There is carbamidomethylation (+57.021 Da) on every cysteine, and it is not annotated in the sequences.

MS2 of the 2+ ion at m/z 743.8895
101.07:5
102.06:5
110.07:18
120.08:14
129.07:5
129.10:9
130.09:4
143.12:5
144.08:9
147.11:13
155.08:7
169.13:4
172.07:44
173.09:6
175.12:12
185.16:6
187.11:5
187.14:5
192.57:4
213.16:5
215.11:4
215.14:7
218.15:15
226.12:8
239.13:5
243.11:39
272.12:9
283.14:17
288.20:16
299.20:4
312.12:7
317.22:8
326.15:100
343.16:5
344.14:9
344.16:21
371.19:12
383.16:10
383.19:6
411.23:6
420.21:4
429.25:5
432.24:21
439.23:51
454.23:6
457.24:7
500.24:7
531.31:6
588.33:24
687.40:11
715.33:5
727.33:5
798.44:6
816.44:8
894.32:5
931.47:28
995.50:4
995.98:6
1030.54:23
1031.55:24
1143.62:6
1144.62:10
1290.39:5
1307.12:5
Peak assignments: 102.06 (imm(E)), 129.10 (y1-H2O), 130.09 (y1-NH3), 144.08 (a2), 147.11 (y1), 155.08 (int AT-H2O), 172.07 (b2), 173.09 (int AT), 185.16 (int LV-CO), 187.14 (int TL-CO), 213.16 (int LV), 215.11 (a3), 215.14 (int TL), 218.15 (y2), 243.11 (b3), 272.12 (int GVD), 299.20 (y3-H2O), 317.22 (y3), 326.15 (b4-H2O), 344.16 (b4), 371.19 (int VGVD), 429.25 (a5), 432.24 (y4), 439.23 (b5-H2O), 457.24 (b5), 531.31 (y5), 588.33 (y6), 687.40 (y7), 798.44 (y8-H2O), 816.44 (y8), 931.47 (y9), 1030.54 (y10), 1031.55 (y10 M+1), 1143.62 (y11)
Possible sequences:
* [+43.0058]-GAATLVDEVGVDVAK	near certain
Modified residues: carbamylation on the N-terminus
Chemical formula: C63H107N17O24
Precursor error: -2.0 ppm
From protein: Trifunctional enzyme subunit alpha, mitochondrial (HADHA, P40939)
Order not fixed by the main ion series: G1-A2

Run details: Biological source: Homo sapiens. Conditions of this sample: clinical group: histologically normal; time: adult; material: liver; extract: basic reversed-phase peptide fractionation; method: basic reversed-phase fractionation, LTQ Orbitrap Velos; fraction: 19. Fragmentation by HCD.